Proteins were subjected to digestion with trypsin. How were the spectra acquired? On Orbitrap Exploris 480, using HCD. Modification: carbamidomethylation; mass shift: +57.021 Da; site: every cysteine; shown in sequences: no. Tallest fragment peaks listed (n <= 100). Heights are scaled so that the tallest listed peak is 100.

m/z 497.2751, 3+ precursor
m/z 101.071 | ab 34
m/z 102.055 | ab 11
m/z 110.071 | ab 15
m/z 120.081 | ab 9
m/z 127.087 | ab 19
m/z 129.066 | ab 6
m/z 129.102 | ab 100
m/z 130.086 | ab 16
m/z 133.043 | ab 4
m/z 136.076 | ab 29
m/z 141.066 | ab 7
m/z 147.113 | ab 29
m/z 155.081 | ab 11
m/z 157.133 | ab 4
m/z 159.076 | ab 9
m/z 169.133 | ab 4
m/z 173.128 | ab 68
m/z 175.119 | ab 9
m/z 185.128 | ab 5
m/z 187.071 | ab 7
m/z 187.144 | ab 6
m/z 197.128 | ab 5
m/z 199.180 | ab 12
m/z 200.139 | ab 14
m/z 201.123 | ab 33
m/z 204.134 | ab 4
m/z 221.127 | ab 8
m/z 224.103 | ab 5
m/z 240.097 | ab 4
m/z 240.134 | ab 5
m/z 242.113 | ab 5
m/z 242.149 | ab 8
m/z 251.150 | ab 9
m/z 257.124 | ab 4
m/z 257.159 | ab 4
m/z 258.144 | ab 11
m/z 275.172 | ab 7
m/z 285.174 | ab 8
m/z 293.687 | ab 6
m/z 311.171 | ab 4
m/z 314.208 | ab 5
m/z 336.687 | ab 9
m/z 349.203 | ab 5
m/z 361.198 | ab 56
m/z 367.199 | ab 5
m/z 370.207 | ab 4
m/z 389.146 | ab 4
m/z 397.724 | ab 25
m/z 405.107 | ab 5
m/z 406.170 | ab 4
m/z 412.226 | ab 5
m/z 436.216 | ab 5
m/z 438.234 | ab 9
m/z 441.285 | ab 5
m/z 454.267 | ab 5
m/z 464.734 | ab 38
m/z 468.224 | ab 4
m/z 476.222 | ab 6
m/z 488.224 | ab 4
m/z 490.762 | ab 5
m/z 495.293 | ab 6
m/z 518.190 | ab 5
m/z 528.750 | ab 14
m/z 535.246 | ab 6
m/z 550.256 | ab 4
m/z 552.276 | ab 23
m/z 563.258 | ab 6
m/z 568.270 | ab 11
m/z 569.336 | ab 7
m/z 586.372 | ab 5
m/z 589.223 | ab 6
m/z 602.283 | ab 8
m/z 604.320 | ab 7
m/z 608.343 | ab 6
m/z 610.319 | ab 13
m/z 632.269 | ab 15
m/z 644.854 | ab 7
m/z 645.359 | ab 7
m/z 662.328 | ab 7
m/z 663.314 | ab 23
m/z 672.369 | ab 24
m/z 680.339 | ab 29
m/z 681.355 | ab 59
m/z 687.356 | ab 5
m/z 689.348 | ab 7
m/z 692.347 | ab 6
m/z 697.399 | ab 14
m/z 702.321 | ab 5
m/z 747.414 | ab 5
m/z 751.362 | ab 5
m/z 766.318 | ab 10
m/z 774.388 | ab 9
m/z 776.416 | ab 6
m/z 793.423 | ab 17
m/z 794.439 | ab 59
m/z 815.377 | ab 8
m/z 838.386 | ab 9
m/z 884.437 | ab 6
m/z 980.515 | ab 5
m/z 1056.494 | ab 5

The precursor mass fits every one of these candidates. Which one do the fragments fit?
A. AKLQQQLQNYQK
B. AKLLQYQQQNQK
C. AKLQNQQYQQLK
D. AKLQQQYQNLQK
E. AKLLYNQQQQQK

Choice A, AKLQQQLQNYQK. b and y ion matches: 12 for A, 4 for B, 4 for C, 10 for D and 4 for E.

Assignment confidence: confident
Fragment assignments: 101.071 = immonium Q | 129.102 = y1-H2O | 130.086 = y1-NH3 | 136.076 = immonium Y | 147.113 = y1 | 200.139 = b2 | 257.159 = y2-H2O | 258.144 = y2-NH3 | 275.172 = y2 | 285.174 = b5^2+ | 349.203 = b6^2+ | 370.207 = LQQ internal | 406.170 = QNY internal | 438.234 = y3 | 441.285 = b4 | 535.246 = y4-NH3 | 552.276 = y4 | 569.336 = b5 | 663.314 = y5-NH3 | 680.339 = y5 | 697.399 = b6 | 793.423 = y6